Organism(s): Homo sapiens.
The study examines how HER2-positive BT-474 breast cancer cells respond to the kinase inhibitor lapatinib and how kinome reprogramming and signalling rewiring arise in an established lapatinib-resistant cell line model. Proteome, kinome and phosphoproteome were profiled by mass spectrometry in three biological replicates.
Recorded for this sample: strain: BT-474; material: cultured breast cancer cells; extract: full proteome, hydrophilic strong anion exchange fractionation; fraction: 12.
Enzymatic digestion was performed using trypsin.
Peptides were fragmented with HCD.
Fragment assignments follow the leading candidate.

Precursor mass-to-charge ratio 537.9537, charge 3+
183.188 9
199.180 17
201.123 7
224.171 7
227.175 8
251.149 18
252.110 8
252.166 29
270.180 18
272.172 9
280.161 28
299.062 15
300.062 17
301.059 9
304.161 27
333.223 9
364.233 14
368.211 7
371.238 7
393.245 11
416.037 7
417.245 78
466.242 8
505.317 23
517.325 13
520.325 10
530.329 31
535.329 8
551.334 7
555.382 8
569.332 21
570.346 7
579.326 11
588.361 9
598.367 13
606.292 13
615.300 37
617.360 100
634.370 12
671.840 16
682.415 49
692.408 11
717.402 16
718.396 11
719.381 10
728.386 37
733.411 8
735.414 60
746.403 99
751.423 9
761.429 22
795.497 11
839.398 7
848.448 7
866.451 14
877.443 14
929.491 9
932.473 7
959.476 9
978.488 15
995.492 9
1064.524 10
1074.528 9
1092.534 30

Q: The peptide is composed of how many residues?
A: Number of residues: 13.

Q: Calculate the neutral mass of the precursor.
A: 1610.839 Da; that is (m/z − 1.00728) times 3.

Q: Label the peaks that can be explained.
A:
  304.161 y(2) +ER
  417.245 y(3) +L
  530.329 y(4) +L
  617.360 y(5) +S
  746.403 y(6) +E
  877.443 y(7) +M
  978.488 y(8) +T
  1092.534 y(9) +N
  615.300 y(10)++ +H
  671.840 y(11)++ +L
  728.386 y(12)++ +I
  270.180 b(2) +[Carbamyl]-II
  520.325 b(4) +LH
  634.370 b(5) +N
  735.414 b(6) +T
  368.211 b(6)++
  866.451 b(7) +M
  995.492 b(8) +E
  719.381 b(12)++
  1074.528 y(9)-H2O
  606.292 y(10)-H2O++
  717.402 b(6)-H2O
  848.448 b(7)-H2O
  1064.524 b(9)-H2O
  199.180 int. IL-CO
  201.123 int. SL
  227.175 int. IL
  251.149 int. LH
  252.110 int. HN
  364.233 int. ILH
  466.242 int. LHNT

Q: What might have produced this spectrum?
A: [Carbamyl]-IILHNTMESLLER 0.99

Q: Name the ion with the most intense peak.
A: The ion observed at m/z 617.360 is y(5). It represents the last 5 residues (SLLER), charge 1+.

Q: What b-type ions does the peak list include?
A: b2, b4, b5, b6, b7, b8 and b12.

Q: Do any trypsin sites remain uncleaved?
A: None were missed.

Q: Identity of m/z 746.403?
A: You are looking at y(6) at m/z 746.403, which corresponds to the last 6 residues (ESLLER), charge 1+.